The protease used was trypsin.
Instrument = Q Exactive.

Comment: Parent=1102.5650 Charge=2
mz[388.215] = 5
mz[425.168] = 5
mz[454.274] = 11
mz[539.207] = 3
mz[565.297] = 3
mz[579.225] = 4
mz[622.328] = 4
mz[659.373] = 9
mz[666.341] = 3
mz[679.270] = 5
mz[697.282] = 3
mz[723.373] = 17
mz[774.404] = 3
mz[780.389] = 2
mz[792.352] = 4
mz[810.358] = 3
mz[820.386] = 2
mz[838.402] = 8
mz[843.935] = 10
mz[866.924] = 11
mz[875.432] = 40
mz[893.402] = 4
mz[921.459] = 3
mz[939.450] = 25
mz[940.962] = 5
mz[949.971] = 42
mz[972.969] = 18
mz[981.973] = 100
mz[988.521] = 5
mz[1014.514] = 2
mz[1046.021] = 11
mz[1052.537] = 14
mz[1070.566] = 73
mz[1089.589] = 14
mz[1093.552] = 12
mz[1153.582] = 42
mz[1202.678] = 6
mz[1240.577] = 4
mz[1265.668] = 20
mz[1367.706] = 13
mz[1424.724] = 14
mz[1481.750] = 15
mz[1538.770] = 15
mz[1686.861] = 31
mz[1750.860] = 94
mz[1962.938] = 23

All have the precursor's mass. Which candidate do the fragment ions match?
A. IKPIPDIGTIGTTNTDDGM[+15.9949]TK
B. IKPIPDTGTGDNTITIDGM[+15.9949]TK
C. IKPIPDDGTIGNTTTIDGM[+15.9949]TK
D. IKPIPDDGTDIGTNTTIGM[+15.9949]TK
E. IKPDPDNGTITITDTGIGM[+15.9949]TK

Option E. The b and y ions that match come to 3 for A, 3 for B, 3 for C, 7 for D and 19 for E.

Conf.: firm, 99%
Annotation: int. PDPD 425.168, b4 454.274, int. PDPDN 539.207, y5 565.297, y6 622.328, y7-CH4SO 659.373, b6 666.341, y7 723.373, y8-CH4SO 774.404, b7 780.389, b8-NH3 820.386, y8 838.402, y17-H2O++ 866.924, y9 939.450, y19-CH4SO++ 949.971, y19-H2O++ 972.969, y19++ 981.973, y20++ 1046.021, y10 1052.537, p-CH4SO++ 1070.566, y11-CH4SO 1089.589, p-H2O++ 1093.552, y11 1153.582, b12 1265.668, y13 1367.706, y14 1424.724, b14 1481.750, y15 1538.770, y17-CH4SO 1686.861, y17 1750.860, y19 1962.938